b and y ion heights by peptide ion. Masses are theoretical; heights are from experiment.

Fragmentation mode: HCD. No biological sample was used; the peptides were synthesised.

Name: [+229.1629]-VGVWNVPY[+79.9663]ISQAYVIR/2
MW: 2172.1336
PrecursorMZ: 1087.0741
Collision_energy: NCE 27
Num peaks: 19
175.119 23 y1
288.203 7 y2
329.239 29 b1
386.260 10 b2
387.271 12 y3
485.328 47 b3
550.335 9 y4
621.372 9 y5
671.408 24 b4
785.451 42 b5
836.462 8 y7
884.519 100 b6
1289.629 76 y10
1337.686 5 b9
1388.697 24 y11
1502.740 12 y12
1688.820 19 y13
1844.910 11 y15
1999.029 5 b15

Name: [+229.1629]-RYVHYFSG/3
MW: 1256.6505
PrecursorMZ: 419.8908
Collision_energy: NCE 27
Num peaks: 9
163.071 20 y2
310.140 2 y3
324.705 1 b3++
393.235 100 b4++
474.766 95 b5++
548.300 28 b6++
591.817 4 b7++
648.403 1 b3
785.462 5 b4

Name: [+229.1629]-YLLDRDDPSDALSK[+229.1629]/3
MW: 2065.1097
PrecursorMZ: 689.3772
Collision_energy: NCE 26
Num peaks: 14
376.276 1 y1
393.234 1 b1
463.308 4 y2
503.282 4 b6++
560.795 100 b7++
576.392 2 y3
647.429 13 y4
666.852 5 y10++
710.351 23 b10++
734.429 3 b4
745.870 1 b11++
802.412 1 b12++
837.449 2 y13++
946.541 29 y7

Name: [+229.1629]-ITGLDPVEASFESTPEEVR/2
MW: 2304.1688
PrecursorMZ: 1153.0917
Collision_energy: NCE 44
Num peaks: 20
175.119 61 y1
274.187 58 y2
343.254 70 b1
403.230 18 y3
444.302 29 b2
501.323 54 b3
614.407 19 b4
629.325 29 y5
729.434 100 b5
817.405 19 y7
826.487 5 b6
925.556 8 b7
946.448 5 y8
1054.598 8 b8
1093.516 5 y9
1180.548 6 y10
1212.667 3 b10
1251.585 14 y11
1380.628 6 y12
1576.749 33 y14

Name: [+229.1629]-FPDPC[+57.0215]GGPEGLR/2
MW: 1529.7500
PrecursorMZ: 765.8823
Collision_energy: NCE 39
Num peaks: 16
175.119 13 y1
288.203 2 y2
345.224 17 y3
377.239 32 b1
471.727 3 y9++
474.291 2 b2
571.320 3 y5
589.318 45 b3
628.341 3 y6
845.393 3 y8
846.402 3 b5
942.446 100 y9
960.445 5 b7
1057.473 1 y10
1154.526 11 y11
1243.562 2 b10